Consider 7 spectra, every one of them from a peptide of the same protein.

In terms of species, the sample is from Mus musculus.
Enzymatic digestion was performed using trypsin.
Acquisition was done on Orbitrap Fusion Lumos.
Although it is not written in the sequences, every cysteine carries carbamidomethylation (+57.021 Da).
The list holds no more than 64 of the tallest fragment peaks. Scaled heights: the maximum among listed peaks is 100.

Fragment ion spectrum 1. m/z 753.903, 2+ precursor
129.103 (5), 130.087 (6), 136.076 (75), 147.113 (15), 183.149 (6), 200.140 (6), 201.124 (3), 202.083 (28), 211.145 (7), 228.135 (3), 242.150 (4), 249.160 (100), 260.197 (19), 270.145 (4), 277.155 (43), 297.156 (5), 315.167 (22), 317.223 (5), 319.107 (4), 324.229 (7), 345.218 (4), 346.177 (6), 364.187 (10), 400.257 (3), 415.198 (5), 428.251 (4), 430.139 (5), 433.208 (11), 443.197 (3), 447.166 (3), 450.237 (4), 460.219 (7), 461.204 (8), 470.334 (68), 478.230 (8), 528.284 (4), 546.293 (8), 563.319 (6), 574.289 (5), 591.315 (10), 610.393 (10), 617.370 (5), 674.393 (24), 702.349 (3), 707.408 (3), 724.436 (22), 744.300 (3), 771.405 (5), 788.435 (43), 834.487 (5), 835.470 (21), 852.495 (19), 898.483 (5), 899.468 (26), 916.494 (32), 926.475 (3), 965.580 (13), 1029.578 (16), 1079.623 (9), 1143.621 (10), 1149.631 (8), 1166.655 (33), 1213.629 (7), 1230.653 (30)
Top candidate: YLSNLQNGM(ox)PLLK
Confidence in the match: very high, 99%
Annotated peaks: 249.160 = a_2; 136.076 = Imm-Y; 470.334 = y_4; 788.435 = y_7; 277.155 = b_2; 1166.655 = y_11-CH4SO; 916.494 = y_8; 1230.653 = y_11; 202.083 = int SN; 899.468 = y_8-NH3; 674.393 = y_6; 315.167 = int LSN; 724.436 = y_7-CH4SO; 260.197 = y_2; 852.495 = y_8-CH4SO; 1029.578 = y_9; 147.113 = y_1; 965.580 = y_9-CH4SO; 591.315 = b_5; 364.187 = b_3; 610.393 = y_6-CH4SO; 1143.621 = y_10; 1079.623 = y_10-CH4SO; 478.230 = b_4; 461.204 = b_4-NH3; 211.145 = int PL; 324.229 = int PLL; 1213.629 = y_11-NH3; 460.219 = b_4-H2O; 346.177 = b_3-H2O; 130.087 = y_1-NH3; 563.319 = a_5; 200.140 = int NL-CO; 183.149 = int PL-CO; 415.198 = int GM(ox)PL; 129.103 = y_1-H2O; 617.370 = y_5; 771.405 = y_7-NH3; 297.156 = int LSN-H2O; 574.289 = b_5-NH3; 428.251 = int LSNL; 242.150 = int LQ; 450.237 = y_8-NH3++; 319.107 = int NGM(ox); 702.349 = b_6-NH3; 201.124 = int LS; 228.135 = int NL; 447.166 = int QNGM(ox)

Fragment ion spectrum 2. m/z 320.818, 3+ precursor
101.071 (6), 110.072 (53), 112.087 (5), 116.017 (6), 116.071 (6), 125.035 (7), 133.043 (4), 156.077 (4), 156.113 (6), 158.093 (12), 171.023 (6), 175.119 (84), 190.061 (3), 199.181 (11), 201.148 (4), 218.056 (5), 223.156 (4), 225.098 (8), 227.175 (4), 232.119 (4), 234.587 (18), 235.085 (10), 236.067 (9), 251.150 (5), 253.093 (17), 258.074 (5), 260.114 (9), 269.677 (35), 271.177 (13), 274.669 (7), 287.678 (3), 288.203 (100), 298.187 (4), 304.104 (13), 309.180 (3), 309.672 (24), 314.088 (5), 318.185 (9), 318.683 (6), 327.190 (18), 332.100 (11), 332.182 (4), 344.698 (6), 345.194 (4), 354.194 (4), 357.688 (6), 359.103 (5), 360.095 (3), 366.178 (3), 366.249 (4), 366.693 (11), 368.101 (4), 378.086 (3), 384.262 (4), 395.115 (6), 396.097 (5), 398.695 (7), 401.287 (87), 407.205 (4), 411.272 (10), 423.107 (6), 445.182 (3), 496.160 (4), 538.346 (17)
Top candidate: M(ox)CDHLIR
Confidence in the match: very high, 99%
Annotated peaks: 288.203 = y_2; 401.287 = y_3; 175.119 = y_1; 110.072 = Imm-H; 269.677 = y_4++; 327.190 = y_5++; 253.093 = int DH; 538.346 = y_4; 271.177 = y_2-NH3; 158.093 = y_1-NH3; 199.181 = int LI-CO; 318.185 = y_5-H2O++; 225.098 = int DH-CO; 398.695 = y_6-NH3++; 112.087 = Imm-R-NH3; 359.103 = b_3-CH4SO; 251.150 = int HL; 227.175 = int LI; 384.262 = y_3-NH3; 133.043 = Imm-C(cam); 407.205 = y_6++; 201.148 = y_3++; 223.156 = int HL-CO; 496.160 = b_4-CH4SO; 366.178 = int DHL

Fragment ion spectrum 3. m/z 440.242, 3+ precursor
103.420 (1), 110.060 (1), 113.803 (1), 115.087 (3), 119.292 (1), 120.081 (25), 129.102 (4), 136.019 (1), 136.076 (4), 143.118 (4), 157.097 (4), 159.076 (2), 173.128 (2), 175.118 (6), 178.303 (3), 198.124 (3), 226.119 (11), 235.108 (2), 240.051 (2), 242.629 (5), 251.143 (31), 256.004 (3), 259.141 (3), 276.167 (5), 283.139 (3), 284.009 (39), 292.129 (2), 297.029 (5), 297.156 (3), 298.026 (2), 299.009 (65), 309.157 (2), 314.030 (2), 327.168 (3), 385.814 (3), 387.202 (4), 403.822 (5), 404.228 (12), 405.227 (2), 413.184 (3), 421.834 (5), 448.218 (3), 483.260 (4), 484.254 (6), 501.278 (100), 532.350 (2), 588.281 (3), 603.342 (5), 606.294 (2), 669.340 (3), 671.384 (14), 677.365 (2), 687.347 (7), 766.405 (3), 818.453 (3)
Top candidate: VGVGTSFGLPQTR
Confidence in the match: very high, 99%
Annotated peaks: 501.278 = y_4; 251.143 = y_4++; 120.081 = Imm-F; 671.384 = y_6; 404.228 = y_3; 226.119 = int PQ; 687.347 = b_8-H2O; 484.254 = y_4-NH3; 175.118 = y_1; 276.167 = y_2; 242.629 = y_4-NH3++; 483.260 = b_6-H2O; 157.097 = b_2; 387.202 = y_3-NH3; 129.102 = a_2; 259.141 = y_2-NH3; 198.124 = int PQ-CO; 327.168 = int PQT; 292.129 = int SFG; 309.157 = int PQT-H2O; 159.076 = int GT; 235.108 = int SF

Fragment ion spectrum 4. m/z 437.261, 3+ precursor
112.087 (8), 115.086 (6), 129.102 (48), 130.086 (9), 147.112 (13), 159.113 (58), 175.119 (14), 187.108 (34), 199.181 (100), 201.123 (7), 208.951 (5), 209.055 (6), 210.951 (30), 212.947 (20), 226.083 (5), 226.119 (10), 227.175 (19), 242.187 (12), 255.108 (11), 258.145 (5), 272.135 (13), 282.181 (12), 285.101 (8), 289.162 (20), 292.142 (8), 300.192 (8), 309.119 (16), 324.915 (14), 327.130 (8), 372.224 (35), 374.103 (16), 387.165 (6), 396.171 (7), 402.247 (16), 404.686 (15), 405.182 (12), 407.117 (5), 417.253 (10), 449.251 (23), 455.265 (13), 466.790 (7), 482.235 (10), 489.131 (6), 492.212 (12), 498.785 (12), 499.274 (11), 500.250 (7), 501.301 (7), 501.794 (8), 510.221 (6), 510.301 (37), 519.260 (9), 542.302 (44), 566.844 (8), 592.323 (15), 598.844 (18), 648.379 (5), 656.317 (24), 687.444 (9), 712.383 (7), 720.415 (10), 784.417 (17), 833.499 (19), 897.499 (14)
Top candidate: LLSVLKHM(ox)PQK
Confidence in the match: very high, 99%
Annotated peaks: 199.181 = a_2; 129.102 = y_1-H2O; 542.302 = y_9++; 510.301 = y_9-CH4SO++; 372.224 = y_3; 656.317 = y_5; 449.251 = y_7++; 227.175 = b_2; 833.499 = y_7-CH4SO; 598.844 = y_10++; 784.417 = y_6; 592.323 = y_5-CH4SO; 897.499 = y_7; 147.112 = y_1; 498.785 = y_8++; 282.181 = int LSV-H2O; 417.253 = y_7-CH4SO++; 720.415 = y_6-CH4SO; 130.086 = y_1-NH3; 519.260 = y_4; 566.844 = y_10-CH4SO++; 300.192 = int LSV; 466.790 = y_8-CH4SO++; 258.145 = y_2-NH3

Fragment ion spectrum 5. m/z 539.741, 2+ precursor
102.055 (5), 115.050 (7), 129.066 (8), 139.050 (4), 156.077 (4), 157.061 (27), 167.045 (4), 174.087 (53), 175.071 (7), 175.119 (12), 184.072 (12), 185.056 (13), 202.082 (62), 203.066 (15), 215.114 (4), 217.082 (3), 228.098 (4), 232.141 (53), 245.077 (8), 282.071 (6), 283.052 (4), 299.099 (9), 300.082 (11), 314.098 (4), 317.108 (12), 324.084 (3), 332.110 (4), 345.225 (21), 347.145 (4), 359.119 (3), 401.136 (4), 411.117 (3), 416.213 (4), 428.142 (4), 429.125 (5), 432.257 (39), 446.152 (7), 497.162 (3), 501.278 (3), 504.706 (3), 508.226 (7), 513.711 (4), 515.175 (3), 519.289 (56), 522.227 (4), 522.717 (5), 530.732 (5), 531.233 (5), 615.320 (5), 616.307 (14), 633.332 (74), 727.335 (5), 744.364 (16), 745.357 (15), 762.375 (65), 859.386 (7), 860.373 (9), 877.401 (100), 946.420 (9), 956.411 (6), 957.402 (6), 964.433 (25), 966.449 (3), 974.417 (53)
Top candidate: NSDENSSIGR
Confidence in the match: very high, 99%
Annotated peaks: 877.401 = y_8; 633.332 = y_6; 762.375 = y_7; 202.082 = b_2; 519.289 = y_5; 174.087 = a_2; 232.141 = y_2; 432.257 = y_4; 157.061 = int SS-H2O; 964.433 = y_9; 345.225 = y_3; 744.364 = y_7-H2O; 203.066 = int SD; 616.307 = y_6-NH3; 185.056 = b_2-NH3; 175.119 = y_1; 317.108 = b_3; 184.072 = b_2-H2O; 300.082 = b_3-NH3; 860.373 = y_8-NH3; 946.420 = y_9-H2O; 299.099 = b_3-H2O; 245.077 = int DE; 175.071 = int SS; 446.152 = b_4; 859.386 = y_8-H2O; 102.055 = Imm-E; 531.233 = parent-NH3++; 530.732 = parent-H2O++; 429.125 = b_4-NH3; 615.320 = y_6-H2O; 314.098 = int SDE-H2O; 428.142 = b_4-H2O; 332.110 = int SDE; 215.114 = y_2-NH3; 217.082 = int DE-CO; 359.119 = int DEN; 501.278 = y_5-H2O

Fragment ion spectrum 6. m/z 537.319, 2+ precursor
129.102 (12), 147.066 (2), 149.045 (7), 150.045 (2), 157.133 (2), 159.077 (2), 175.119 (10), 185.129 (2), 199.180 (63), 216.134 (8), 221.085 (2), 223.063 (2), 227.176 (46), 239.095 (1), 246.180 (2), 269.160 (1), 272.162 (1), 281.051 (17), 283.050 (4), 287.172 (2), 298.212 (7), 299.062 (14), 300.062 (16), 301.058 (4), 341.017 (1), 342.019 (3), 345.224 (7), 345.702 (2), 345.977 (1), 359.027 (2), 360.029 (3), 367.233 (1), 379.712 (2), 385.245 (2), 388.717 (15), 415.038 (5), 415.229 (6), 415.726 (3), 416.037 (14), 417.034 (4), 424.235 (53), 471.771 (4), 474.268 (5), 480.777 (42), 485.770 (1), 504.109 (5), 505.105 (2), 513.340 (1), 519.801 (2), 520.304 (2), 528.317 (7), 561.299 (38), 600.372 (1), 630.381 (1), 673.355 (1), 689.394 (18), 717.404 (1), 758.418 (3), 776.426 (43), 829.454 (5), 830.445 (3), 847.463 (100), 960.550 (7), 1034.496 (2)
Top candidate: LLASKSEGIR
Confidence in the match: very high, 99%
Annotated peaks: 847.463 = y_8; 199.180 = a_2; 424.235 = y_8++; 227.176 = b_2; 776.426 = y_7; 480.777 = y_9++; 561.299 = y_5; 689.394 = y_6; 388.717 = y_7++; 175.119 = y_1; 216.134 = int SK; 960.550 = y_9; 298.212 = b_3; 528.317 = parent-H2O++; 345.224 = y_3; 415.229 = y_8-H2O++; 474.268 = y_4; 829.454 = y_8-H2O; 471.771 = y_9-H2O++; 830.445 = y_8-NH3; 758.418 = y_7-H2O; 415.726 = y_8-NH3++; 287.172 = int ASK; 385.245 = b_4; 157.133 = int LA-CO; 159.077 = int AS; 185.129 = int LA; 379.712 = y_7-H2O++; 513.340 = b_5; 269.160 = int ASK-H2O; 272.162 = int LAS; 367.233 = b_4-H2O; 600.372 = b_6

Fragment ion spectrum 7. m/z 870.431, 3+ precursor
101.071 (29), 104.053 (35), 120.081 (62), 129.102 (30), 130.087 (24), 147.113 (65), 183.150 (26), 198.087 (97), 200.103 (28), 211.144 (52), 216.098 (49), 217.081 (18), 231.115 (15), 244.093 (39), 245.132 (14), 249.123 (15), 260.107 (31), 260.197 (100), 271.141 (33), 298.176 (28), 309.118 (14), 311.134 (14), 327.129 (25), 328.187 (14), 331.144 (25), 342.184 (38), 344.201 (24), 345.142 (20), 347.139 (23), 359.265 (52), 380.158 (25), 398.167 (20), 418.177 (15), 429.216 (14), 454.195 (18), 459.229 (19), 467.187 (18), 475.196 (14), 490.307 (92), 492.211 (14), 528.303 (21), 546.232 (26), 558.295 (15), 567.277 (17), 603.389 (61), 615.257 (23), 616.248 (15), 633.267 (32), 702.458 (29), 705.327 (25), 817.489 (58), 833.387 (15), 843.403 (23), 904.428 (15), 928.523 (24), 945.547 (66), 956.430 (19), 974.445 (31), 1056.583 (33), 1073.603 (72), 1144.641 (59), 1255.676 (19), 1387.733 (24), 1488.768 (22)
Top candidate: GSAMQASPLMFTDQAQQDVIMVLK
Confidence in the match: very high, 99%
Annotated peaks: 260.197 = y_2; 198.087 = b_3-H2O; 490.307 = y_4; 1073.603 = y_9; 945.547 = y_8; 147.113 = y_1; 120.081 = Imm-F; 603.389 = y_5; 1144.641 = y_10; 817.489 = y_7; 211.144 = int PL; 359.265 = y_3; 216.098 = b_3; 244.093 = int DQ; 342.184 = int PLM; 104.053 = Imm-M; 1056.583 = y_9-NH3; 633.267 = b_7; 260.107 = int MQ; 974.445 = b_10; 129.102 = y_1-H2O; 702.458 = y_6; 101.071 = Imm-Q; 200.103 = int QA; 298.176 = int SPL; 546.232 = b_6; 183.150 = int PL-CO; 331.144 = int AMQ; 705.327 = int PLMFTD; 327.129 = int TDQ-H2O; 928.523 = y_8-NH3; 1387.733 = y_12; 344.201 = int VIM; 130.087 = y_1-NH3; 615.257 = b_7-H2O; 347.139 = b_4; 843.403 = b_9; 1488.768 = y_13; 528.303 = y_9-H2O++; 345.142 = int TDQ; 956.430 = b_10-H2O; 1255.676 = y_11-NH3; 459.229 = int DVIM; 217.081 = int TD; 418.177 = int SAMQ; 231.115 = int MV; 249.123 = int FT; 492.211 = int FTDQ; 475.196 = b_5; 328.187 = int DVI; 245.132 = int LM; 429.216 = int SPLM

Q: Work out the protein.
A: Lipopolysaccharide-responsive and beige-like anchor protein (Lrba, Q9ESE1).